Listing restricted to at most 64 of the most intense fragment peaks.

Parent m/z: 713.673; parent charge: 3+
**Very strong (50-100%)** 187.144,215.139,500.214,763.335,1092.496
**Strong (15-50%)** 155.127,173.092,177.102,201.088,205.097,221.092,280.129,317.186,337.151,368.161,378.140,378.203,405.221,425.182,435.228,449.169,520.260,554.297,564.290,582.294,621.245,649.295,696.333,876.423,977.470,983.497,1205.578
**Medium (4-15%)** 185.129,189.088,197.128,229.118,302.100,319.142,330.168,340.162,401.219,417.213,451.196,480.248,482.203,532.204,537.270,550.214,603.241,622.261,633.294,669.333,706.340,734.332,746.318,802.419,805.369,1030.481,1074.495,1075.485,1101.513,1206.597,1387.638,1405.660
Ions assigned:
y1: 155.127
y3: 405.221
y4: 520.260
y5: 649.295
y6: 763.335
y7: 876.423
y8: 977.470
y9: 1092.496
y10: 1205.578
y12: 1405.660
b2: 173.092
b5: 550.214
b6: 621.245
b7: 734.332
b8: 805.369
y6-17: 746.318
y9-18: 1074.495
y9-17: 1075.485
y12-18: 1387.638
b5-18: 532.204
b6-18: 603.241
a7: 706.340
internal-DDA: 302.100
internal-LDT: 330.168
internal-AFDD: 449.169
Candidate: TAFDDAIAELDTLNEDSYK[+8.0142]
Match confidence: near certain
Molecular formula: C86[13C]6H139N19[15N]2O37
Theoretical neutral mass: 2137.9783 Da
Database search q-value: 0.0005
Taxon: Homo sapiens
Measured neutral mass: 2137.997 Da
Order not fixed by the main ion series: T1-A2, F3-D5, S17-Y18

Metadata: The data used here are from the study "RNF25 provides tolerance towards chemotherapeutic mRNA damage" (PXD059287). Species sampled: Homo sapiens. The digesting enzyme was trypsin. The peptide ions were fragmented by HCD; the mass spectrometer was Q Exactive Plus.